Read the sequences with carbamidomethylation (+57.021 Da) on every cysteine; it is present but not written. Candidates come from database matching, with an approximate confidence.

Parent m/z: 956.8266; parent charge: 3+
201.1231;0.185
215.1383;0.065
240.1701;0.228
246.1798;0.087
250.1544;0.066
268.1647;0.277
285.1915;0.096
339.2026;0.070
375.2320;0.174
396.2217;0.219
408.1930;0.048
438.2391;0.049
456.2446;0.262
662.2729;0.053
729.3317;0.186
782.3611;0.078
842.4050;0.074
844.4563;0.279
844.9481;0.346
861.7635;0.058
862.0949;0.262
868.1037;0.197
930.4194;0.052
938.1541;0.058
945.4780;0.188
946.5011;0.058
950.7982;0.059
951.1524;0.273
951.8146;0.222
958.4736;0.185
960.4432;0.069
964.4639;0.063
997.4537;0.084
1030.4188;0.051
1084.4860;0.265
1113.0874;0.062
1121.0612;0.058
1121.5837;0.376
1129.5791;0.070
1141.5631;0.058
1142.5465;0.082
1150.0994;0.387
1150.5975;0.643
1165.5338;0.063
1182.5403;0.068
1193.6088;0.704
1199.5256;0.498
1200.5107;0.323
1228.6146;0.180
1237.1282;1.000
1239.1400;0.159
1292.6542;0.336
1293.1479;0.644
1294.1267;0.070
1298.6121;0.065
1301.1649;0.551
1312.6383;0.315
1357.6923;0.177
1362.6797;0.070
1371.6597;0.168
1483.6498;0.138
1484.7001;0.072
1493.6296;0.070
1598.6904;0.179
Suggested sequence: GPIQSSGPTIQDYLNRPRPTWEEVK - 0.90
Modified residues: none; Molecular formula: C127H198N36O40; Theoretical neutral mass: 2867.4566 Da; Intensity explained: 53%; Bonds covered: 8 of 24; Order not shown by the fragments: G1-P2, P8-D12, Y13-E23, V24-K25
Interpreted peaks: 215.1383 = internal TI, 240.1701 = a3, 246.1798 = y2, 250.1544 = b3-H2O, 268.1647 = b3, 339.2026 = internal PIQ, 396.2217 = b4, 844.4563 = y13²⁺, 951.1524 = precursor-NH3³⁺, 1113.0874 = y18-NH3²⁺, 1121.5837 = y18²⁺, 1141.5631 = y19-NH3²⁺, 1150.0994 = y19²⁺, 1150.5975 = y19²⁺ iso1, 1193.6088 = y20²⁺, 1228.6146 = y21-NH3²⁺, 1237.1282 = y21²⁺, 1292.6542 = y22-NH3²⁺, 1293.1479 = y22-NH3²⁺ iso1, 1301.1649 = y22²⁺, 1357.6923 = y23²⁺

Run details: The biological source of the sample is Homo sapiens. The protein sample was treated with trypsin for digestion. Fragmentation was carried out by HCD.